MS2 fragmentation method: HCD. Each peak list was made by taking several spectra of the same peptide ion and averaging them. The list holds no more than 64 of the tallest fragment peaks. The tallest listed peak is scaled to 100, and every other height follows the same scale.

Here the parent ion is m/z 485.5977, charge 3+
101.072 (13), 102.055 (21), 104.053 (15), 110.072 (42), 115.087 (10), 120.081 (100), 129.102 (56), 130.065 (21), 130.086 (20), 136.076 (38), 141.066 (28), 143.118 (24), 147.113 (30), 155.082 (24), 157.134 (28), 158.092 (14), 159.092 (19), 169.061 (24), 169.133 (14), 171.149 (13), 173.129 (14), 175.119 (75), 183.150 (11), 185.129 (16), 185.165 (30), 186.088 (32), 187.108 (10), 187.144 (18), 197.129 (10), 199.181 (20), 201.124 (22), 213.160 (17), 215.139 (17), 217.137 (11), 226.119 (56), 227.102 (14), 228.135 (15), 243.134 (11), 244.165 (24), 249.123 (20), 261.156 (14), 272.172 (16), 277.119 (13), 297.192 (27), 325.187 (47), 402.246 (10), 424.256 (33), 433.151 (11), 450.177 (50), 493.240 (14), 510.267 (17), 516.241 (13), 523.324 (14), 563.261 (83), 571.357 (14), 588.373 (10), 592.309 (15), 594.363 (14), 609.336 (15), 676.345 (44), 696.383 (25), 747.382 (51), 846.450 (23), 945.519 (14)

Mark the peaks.
563.261 [y4+], 175.119 [y1+], 226.119 [internal-PGA], 747.382 [y6+], 450.177 [y3+], 325.187 [internal-PGAV], 676.345 [y5+], 424.256 [internal-PGAVV], 186.088 [b2+], 169.061 [b2-NH3+], 846.450 [y7+], 510.267 [b6+], 592.309 [b7-NH3+], 228.135 [internal-GAV], 609.336 [b7+], 158.092 [a2+], 945.519 [y8+], 523.324 [internal-PGAVVV], 493.240 [b6-NH3+], 433.151 [y3-NH3+]

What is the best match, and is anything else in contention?
ANPGAVVVAIIC[Carbamidomethyl]DR - almost certain